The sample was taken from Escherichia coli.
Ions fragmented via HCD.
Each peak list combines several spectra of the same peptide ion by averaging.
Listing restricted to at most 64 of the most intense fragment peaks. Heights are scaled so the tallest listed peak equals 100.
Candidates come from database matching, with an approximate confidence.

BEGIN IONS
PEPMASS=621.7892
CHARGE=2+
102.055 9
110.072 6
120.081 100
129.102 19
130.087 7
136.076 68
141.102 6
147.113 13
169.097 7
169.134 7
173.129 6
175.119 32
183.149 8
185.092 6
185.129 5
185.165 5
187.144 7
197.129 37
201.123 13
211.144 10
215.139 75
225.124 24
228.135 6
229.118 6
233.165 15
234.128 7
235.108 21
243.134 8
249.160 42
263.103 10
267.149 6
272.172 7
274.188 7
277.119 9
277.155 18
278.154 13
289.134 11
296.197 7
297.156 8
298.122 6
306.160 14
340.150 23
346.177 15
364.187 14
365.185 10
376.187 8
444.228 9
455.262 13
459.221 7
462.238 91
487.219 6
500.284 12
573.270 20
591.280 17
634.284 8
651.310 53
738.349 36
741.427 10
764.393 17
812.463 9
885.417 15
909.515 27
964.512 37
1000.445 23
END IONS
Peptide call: ELDFFEPSMK (0.99)
PTMs: none
Annotated peaks: y_1 = 147.113, y_2 = 278.154, y_3 = 365.185, y_4 = 462.238, y_5 = 591.280, y_6 = 738.349, y_7 = 885.417, y_8 = 1000.445, b_2 = 243.134, y_1-18 = 129.102, y_1-17 = 130.087, y_4-18 = 444.228, y_5-18 = 573.270, b_2-18 = 225.124, b_3-18 = 340.150, b_4-18 = 487.219, b_5-18 = 634.284, a_1 = 102.055, a_2 = 215.139, int(PS) = 185.092, int(LD-28) = 201.123, int(LD) = 229.118, int(DF-28) = 235.108, int(DF) = 263.103, int(FE) = 277.119, int(LDF) = 376.187, imm(F) = 120.081